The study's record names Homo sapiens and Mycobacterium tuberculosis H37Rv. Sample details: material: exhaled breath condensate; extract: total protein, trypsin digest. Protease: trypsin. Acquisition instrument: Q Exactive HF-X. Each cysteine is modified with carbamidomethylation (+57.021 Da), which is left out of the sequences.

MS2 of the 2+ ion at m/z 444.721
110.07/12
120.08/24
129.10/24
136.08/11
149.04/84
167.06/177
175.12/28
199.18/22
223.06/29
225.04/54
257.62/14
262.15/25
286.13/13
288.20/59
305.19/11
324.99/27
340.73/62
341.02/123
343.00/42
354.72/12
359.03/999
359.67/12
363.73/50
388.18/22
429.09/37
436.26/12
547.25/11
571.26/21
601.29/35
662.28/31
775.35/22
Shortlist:
1. LGFGHDSR (prob. 90%)
Mods: none; Monoisotopic mass: 887.4250 Da; Explained intensity: 9%; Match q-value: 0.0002; Organism: Mycobacterium tuberculosis; Measured neutral mass: 887.427 Da
Assignments:
y1: 175.12
y2: 262.15
y4(2+): 257.62
y5: 571.26
y5(2+): 286.13
y6(2+): 359.67
y7: 775.35
y7(2+): 388.18
Imm-H: 110.07
Imm-F: 120.08